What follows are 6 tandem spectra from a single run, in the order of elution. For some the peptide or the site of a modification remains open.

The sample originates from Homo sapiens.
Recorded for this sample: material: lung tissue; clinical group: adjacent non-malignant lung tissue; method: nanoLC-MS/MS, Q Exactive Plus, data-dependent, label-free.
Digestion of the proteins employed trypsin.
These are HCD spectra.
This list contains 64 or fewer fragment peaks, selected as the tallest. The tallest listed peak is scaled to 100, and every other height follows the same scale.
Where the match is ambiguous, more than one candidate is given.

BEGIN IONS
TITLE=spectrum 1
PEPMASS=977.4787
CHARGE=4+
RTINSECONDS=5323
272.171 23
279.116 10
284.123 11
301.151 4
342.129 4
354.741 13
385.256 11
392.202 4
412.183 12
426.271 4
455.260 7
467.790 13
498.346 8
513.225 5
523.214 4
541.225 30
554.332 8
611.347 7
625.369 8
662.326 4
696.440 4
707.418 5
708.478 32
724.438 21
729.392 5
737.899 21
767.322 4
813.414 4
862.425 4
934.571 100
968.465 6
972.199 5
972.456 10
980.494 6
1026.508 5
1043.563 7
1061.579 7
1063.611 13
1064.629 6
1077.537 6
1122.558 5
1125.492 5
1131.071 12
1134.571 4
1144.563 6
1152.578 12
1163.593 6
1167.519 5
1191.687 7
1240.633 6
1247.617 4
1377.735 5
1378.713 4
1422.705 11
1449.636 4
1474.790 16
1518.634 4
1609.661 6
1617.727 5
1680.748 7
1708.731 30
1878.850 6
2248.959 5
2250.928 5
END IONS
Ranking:
  VVAQGVGIPEDSIFTMADRGEC(cam)VPGEQEPEPILIPR with an M+1 precursor	good
Theoretical neutral mass: 3904.9339 Da
Order not fixed by the main ion series: V1-G5, P9-S12, I13-F14, T15-V23, G25-E26, P29-E30, P31-I32, P35-R36
Marked peaks: {"934.57": "y8", "708.48": "y6", "541.23": "int(PGEQE)", "272.17": "y2", "737.90": "y13^2", "724.44": "b8", "1474.79": "y13", "467.79": "y8^2", "1063.61": "y9", "354.74": "y6^2", "1152.58": "b12", "412.18": "int(PGEQ)", "284.12": "int(PGE)", "385.26": "y3", "498.35": "y4", "554.33": "b6", "611.35": "b7", "1191.69": "y10", "455.26": "b5", "707.42": "b8-NH3", "729.39": "y13-NH3^2", "1122.56": "y20-H2O^2", "1377.74": "y12", "1134.57": "b12-H2O", "342.13": "int(PED)", "1247.62": "y22^2", "696.44": "a8"}

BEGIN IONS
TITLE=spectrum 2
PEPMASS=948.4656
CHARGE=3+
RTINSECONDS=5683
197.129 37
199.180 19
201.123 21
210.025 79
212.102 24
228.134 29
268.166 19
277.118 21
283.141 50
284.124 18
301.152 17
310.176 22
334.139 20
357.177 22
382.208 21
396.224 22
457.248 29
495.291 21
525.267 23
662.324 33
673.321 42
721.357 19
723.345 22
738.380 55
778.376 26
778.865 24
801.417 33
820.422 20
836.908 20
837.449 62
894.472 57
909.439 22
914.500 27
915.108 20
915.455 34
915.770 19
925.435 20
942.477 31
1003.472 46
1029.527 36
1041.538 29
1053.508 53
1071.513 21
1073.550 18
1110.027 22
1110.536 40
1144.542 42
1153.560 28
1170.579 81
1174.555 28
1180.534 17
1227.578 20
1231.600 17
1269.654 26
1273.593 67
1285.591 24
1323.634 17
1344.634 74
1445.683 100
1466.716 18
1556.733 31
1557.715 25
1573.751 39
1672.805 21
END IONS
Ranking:
  VPANLENVGFEVQTAEDDLKTDFYK with an M+1 precursor	good
Theoretical neutral mass: 2841.3709 Da
Order not fixed by the main ion series: T21-D22, Y24-K25
Marked peaks: {"1445.68": "y12", "1170.58": "b11", "1344.63": "y11", "1273.59": "y10", "837.45": "b8", "894.47": "b9", "738.38": "b7", "283.14": "int(PAN)", "1003.47": "y17^2", "1144.54": "y9", "673.32": "y5", "1110.54": "y19^2 13C", "1573.75": "y13", "197.13": "b2", "1029.53": "y8", "801.42": "y6", "1556.73": "y13-NH3", "457.25": "y3", "1041.54": "b10", "228.13": "int(NL)", "1174.56": "y20^2", "1153.56": "b11-NH3", "914.50": "y7", "778.38": "y13-H2O^2", "1269.65": "b12", "778.87": "y13-NH3^2", "525.27": "int(PANLE)", "310.18": "y2", "396.22": "int(PANL)", "1110.03": "y19^2", "357.18": "int(NLE)", "723.35": "y12^2", "382.21": "b4", "495.29": "b5", "1672.81": "y14", "277.12": "int(FE)", "334.14": "int(GFE)", "836.91": "y14^2", "915.11": "y24^3", "820.42": "b8-NH3", "268.17": "b3", "721.36": "b7-NH3", "1323.63": "y23^2", "301.15": "int(QTA)"}

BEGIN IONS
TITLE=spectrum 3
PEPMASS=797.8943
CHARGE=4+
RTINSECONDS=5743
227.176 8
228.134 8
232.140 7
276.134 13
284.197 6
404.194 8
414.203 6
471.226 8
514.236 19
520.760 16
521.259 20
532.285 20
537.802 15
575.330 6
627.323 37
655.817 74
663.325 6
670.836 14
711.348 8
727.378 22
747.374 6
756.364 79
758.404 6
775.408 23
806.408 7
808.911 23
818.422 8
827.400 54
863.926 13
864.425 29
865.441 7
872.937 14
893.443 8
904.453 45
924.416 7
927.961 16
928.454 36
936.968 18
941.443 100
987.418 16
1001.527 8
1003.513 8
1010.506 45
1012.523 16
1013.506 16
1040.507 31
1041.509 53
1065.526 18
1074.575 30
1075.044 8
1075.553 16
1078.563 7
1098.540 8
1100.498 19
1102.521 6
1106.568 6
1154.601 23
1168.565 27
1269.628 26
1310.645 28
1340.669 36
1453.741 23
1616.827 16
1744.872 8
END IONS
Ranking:
  RQNDLEANVQFQQYLADLHEAETWIR with an M+1 precursor	good
Theoretical neutral mass: 3186.5483 Da
Order not fixed by the main ion series: R1-D4, A21-E22, T23-R26
Marked peaks: {"941.44": "b8", "756.36": "b6", "827.40": "b7", "1041.51": "y8", "904.45": "y7", "1010.51": "y16^2", "627.32": "b5", "928.45": "y15-NH3^2", "1340.67": "y11", "1040.51": "b9", "864.43": "y14-NH3^2", "1168.57": "b10", "1269.63": "y10", "808.91": "y13^2", "1453.74": "y12", "775.41": "y6", "1154.60": "y9", "727.38": "y12^2", "521.26": "y8^2", "514.24": "b4", "1065.53": "b18-NH3^2", "936.97": "y15^2", "1616.83": "y13", "927.96": "y15-H2O^2", "520.76": "b9^2", "1012.52": "a9", "670.84": "y11^2", "872.94": "y14^2", "863.93": "y14-H2O^2", "276.13": "int(QF)", "228.13": "int(VQ)", "404.19": "int(QFQ)", "471.23": "b8^2", "1744.87": "y14", "924.42": "b8-NH3", "575.33": "y4", "414.20": "b7^2"}

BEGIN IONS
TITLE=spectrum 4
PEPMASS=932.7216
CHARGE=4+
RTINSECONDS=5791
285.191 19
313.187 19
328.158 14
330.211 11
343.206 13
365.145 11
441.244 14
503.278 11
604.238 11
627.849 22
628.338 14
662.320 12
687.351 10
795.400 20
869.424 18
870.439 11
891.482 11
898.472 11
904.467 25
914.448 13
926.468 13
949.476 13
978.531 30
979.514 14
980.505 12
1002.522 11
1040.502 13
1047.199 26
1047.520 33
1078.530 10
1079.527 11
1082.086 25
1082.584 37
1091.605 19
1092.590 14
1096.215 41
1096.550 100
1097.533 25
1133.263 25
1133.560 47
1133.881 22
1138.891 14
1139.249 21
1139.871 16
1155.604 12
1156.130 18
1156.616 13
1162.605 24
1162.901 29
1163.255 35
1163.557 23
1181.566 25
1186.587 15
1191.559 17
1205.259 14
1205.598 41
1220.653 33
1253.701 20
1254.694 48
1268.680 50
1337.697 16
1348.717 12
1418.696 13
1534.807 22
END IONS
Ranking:
  IGAAQFSDTYHPEFPLGTFIGEKEISFQIENIK with an M+1 precursor	good
Theoretical neutral mass: 3725.8617 Da
Order not fixed by the main ion series: G2-A4, S7-H11, P12-E13, P15-F19, G21-K23, F27-I29, E30-K33
Marked peaks: {"1096.55": "y28^3 13C", "1268.68": "y22^2", "1205.60": "y32^3 13C", "1096.22": "y28^3", "1082.58": "y19^2 13C", "1220.65": "y10", "978.53": "y8", "1047.20": "y27^3", "1181.57": "b22-NH3^2", "1082.09": "y19^2", "1534.81": "y13", "313.19": "b4", "1091.61": "y9", "285.19": "a4", "1191.56": "b11", "441.24": "b5", "1205.26": "y32^3", "1138.89": "y29^3", "1040.50": "b19^2", "1418.70": "b26^2", "1155.60": "y20^2", "891.48": "y7", "503.28": "y4"}

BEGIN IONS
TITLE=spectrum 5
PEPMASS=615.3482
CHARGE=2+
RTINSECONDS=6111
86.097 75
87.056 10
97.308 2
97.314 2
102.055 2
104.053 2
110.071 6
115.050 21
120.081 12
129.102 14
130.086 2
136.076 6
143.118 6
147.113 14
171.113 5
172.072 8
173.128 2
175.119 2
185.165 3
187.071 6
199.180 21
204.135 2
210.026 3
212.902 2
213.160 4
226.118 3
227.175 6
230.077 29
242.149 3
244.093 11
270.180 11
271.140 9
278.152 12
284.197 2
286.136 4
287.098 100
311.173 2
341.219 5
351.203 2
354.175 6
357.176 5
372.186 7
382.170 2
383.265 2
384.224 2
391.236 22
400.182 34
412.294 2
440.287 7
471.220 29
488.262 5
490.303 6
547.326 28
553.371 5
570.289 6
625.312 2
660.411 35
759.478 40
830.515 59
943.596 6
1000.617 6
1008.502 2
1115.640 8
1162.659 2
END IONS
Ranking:
  (carb)-ADGLAVIGVLMK	firm
Theoretical neutral mass: 1228.6849 Da
Order not fixed by the main ion series: none
Marked peaks: {"287.10": "b3", "86.10": "immonium L/I", "830.52": "y8", "759.48": "y7", "660.41": "y6", "400.18": "b4", "471.22": "b5", "230.08": "b2", "547.33": "y5", "391.24": "y3", "115.05": "b1", "147.11": "y1", "129.10": "y1-H2O", "278.15": "y2", "270.18": "int(VIG)", "87.06": "a1", "1115.64": "y11", "372.19": "a4", "490.30": "y4", "143.12": "int(GL-CO)", "943.60": "y9", "1000.62": "y10", "570.29": "b6", "171.11": "int(GL)", "357.18": "int(DGLA)", "341.22": "int(GLAV)", "213.16": "int(VI)", "242.15": "int(GLA)", "185.17": "int(VI-CO)", "130.09": "y1-NH3", "284.20": "int(LAV)", "383.27": "int(IGVL)", "104.05": "immonium M", "382.17": "b4-H2O"}

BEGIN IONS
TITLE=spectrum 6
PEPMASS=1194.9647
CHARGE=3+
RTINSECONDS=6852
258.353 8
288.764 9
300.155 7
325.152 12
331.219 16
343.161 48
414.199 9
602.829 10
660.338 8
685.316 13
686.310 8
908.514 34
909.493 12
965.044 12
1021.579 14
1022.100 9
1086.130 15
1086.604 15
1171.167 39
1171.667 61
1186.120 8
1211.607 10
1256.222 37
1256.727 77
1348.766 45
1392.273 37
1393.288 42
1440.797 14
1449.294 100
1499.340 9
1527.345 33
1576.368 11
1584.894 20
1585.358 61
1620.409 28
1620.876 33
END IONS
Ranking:
  NDLADGVN(deam)SGQGLGIEIIGTLQLVLC(cam)VLATTDRR	tentative
  NDLADGVNSGQGLGIEIIGTLQLVLC(cam)VLATTDRR with an M+1 precursor	speculative
Marked peaks, taking the likeliest candidate: {"1256.73": "y23^2 13C", "1171.67": "y21^2 13C", "1585.36": "y30^2", "343.16": "b3", "1348.77": "y25^2", "1171.17": "y21^2", "1392.27": "y26^2", "1256.22": "y23^2", "908.51": "y16^2", "1620.88": "y31^2", "331.22": "y2", "1086.13": "y19^2", "1440.80": "y27-H2O^2", "1021.58": "y18^2", "685.32": "b7", "965.04": "y17^2", "325.15": "b3-H2O", "1576.37": "y30-H2O^2", "602.83": "y10^2", "414.20": "b4", "1499.34": "y28^2", "300.16": "int(DLA)"}